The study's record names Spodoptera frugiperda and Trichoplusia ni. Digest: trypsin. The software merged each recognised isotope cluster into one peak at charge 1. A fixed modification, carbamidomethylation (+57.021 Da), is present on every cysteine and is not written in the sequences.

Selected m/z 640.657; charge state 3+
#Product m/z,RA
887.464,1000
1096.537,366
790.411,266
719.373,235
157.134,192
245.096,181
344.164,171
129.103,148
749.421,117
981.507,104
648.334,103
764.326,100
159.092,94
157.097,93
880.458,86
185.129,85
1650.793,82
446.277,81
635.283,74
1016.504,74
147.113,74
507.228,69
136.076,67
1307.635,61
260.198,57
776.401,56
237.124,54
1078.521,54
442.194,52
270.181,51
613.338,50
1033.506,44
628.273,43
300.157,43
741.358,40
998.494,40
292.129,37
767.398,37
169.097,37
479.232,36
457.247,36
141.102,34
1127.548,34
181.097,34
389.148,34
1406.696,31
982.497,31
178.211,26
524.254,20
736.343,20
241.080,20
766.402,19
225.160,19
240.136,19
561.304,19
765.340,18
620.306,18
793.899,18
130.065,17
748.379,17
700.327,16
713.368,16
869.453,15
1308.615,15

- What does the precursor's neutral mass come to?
  M = (m/z − 1.00728) × 3 = 1918.949 Da.

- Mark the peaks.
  {"y1 +K": 147.11, "y2 +L": 260.20, "y3 +W": 446.28, "y4 +D": 561.30, "y5 +S": 648.33, "y6 +A": 719.37, "y7 +A": 790.41, "y8 +P": 887.46, "y9 +E": 1016.50, "y11 +YQ": 1307.64, "y12 +V": 1406.70, "y14 +PM(ox)": 1650.79, "b2 +GV": 157.10, "b3 +L": 270.18, "b6 +PM(ox)V": 613.34, "b7 +Y": 776.40, "b9 +QE": 1033.51, "y8-H2O": 869.45, "y9-H2O": 998.49, "y10-NH3": 1127.55, "a2": 129.10, "internal-PA-CO": 141.10, "internal-PA": 169.10, "internal-PAA": 240.14, "internal-PM(ox)": 245.10, "internal-YQ": 292.13, "internal-PM(ox)V": 344.16, "internal-SDW": 389.15, "internal-PAASD": 442.19, "internal-VLPM(ox)": 457.25, "internal-PM(ox)VY": 507.23, "internal-PAASDW": 628.27, "internal-PM(ox)VYQ": 635.28, "internal-PM(ox)VYQE": 764.33, "imm(Y)": 136.08, "imm(W)": 159.09}

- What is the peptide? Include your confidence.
    GVLPM(ox)VYQEPAASDWLK, probability 0.99

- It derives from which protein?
  Pyruvate kinase (LOC113500423, A0A7E5W8P4, Trichoplusia ni), residues 473 to 489.

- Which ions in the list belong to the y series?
  y1, y2, y3, y4, y5, y6, y7, y8, y9, y11, y12 and y14.

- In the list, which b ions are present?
  b2, b3, b6, b7 and b9.

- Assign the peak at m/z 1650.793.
  Ion y14 is the peak at m/z 1650.793: the last 14 residues (PMVYQEPAASDWLK), charge 1+.